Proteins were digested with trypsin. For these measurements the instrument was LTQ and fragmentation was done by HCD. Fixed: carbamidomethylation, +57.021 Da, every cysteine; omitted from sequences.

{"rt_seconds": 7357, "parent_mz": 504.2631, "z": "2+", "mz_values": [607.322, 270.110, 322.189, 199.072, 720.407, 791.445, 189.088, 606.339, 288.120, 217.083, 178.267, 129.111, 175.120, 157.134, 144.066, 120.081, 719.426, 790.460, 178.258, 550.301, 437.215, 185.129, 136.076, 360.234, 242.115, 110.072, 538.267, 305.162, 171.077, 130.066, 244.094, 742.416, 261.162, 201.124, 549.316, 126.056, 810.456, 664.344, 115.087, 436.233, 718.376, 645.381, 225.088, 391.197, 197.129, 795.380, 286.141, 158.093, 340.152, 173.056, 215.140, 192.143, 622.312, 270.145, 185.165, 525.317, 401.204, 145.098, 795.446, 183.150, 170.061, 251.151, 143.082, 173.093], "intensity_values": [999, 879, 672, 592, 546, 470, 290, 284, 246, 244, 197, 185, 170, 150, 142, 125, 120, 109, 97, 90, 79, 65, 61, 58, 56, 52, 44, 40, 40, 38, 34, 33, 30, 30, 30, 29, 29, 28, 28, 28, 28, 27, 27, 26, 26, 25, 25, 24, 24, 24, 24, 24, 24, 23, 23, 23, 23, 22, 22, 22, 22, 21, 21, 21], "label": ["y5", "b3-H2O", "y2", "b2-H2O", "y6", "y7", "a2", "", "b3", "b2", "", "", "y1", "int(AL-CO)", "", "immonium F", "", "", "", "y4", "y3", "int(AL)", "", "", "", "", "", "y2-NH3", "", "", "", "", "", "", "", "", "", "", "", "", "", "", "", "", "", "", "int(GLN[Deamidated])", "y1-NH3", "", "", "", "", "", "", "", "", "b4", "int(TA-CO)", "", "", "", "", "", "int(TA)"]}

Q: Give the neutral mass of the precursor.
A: In daltons, 1006.512, from (m/z − 1.00728) × 2.

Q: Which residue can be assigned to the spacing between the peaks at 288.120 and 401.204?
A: The two peaks differ by 113.084; this matches leucine or isoleucine (L/I), residue mass 113.084.

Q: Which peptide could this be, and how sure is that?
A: DTALGLN[Deamidated]FR
P(correct): 0.99